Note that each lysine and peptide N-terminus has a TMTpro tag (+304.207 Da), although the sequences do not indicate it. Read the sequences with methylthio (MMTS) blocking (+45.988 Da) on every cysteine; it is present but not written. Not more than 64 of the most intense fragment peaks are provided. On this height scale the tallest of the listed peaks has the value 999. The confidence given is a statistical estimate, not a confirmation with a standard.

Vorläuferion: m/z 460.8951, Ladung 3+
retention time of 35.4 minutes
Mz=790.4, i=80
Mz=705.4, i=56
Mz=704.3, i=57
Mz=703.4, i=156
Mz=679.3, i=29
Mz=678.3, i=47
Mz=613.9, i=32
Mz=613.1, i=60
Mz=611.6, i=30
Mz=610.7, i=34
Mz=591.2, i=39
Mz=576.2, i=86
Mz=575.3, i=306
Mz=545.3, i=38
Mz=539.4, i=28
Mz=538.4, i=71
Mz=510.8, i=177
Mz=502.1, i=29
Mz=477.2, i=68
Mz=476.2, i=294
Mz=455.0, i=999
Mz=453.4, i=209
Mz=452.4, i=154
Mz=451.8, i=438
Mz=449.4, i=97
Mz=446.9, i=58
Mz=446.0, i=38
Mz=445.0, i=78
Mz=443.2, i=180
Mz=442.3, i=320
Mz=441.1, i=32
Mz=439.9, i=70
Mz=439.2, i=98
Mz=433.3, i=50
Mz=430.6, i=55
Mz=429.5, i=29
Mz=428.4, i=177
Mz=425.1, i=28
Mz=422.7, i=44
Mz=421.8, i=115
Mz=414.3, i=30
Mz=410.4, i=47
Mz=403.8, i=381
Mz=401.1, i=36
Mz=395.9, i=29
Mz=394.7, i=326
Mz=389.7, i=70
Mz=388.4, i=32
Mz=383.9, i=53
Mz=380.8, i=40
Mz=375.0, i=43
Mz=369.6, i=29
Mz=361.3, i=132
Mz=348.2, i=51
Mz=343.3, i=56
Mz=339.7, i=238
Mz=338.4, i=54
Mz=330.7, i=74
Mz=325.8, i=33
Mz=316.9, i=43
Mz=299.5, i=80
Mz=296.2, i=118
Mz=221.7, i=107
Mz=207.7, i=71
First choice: HCSQVDSVR
Est. probability: 0.99
Next best: nothing close
Calculated mass: 1379.6610 Da
Mass error: +1.8 ppm
Share of listed intensity explained: 58%
Protein's organism: Homo sapiens
Stretches of unproven order: S7-R9
Assignments:
  455.0 parent-18^3+
  403.8 b4^2+
  394.7 b4-18^2+
  442.3 b1
  575.3 y5
  476.2 y4
  339.7 b3^2+
  453.4 b5^2+
  510.8 b6^2+
  703.4 y6
  361.3 y3
  296.2 b2^2+
  221.7 b1^2+
  576.2 y5 isotope
  790.4 y7
  477.2 y4 isotope
  704.3 y6 isotope
  678.3 b3
  591.2 b2
  414.3 a1

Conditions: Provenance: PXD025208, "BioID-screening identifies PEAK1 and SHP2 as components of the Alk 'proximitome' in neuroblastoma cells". The biological source of the sample is Homo sapiens. The study used BioID proximity labelling to identify proteins near the receptor tyrosine kinase ALK in neuroblastoma cells. Cells expressing inducible ALK-BirA* fusions were stimulated with ALKAL ligands with or without the ALK inhibitor lorlatinib. Biotinylated proteins were pulled down and quantified by TMT multiplexing. Protease for the digest: trypsin. Run on Orbitrap Fusion Lumos, fragmented with CID. Fragment tolerance: 0.5 m/z.